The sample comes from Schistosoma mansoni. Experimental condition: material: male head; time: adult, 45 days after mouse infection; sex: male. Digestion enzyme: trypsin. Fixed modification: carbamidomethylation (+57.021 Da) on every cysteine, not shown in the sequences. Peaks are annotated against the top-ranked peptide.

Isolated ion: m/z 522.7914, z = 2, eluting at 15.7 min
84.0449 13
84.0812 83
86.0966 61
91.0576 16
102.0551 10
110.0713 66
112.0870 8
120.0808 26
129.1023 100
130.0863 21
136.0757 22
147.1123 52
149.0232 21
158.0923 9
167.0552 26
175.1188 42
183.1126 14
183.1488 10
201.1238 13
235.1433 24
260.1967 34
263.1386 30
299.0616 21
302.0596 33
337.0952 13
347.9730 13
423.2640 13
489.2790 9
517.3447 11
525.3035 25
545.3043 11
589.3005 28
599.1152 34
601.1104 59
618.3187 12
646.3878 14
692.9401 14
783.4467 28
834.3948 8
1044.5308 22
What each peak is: 147.11: y1, 589.30: y5, 129.10: y1-H2O, 130.09: y1-NH3, 525.30: y5-CH4SO, 84.04: Imm-E-H2O, 84.08: Imm-K-NH3, 102.06: Imm-E
Sequence: KVEVPPTM[Oxidation]K
Reliability: 0.90
Also possible: -
Calculated mass: 1043.5685 Da | Error: -0.3 ppm | Protein: Mitochondrial 2-oxoglutarate/malate carrier protein (G4V6B1) | Protein's organism: Schistosoma mansoni | Residues whose order the peaks leave open: K1-V4, P5-M8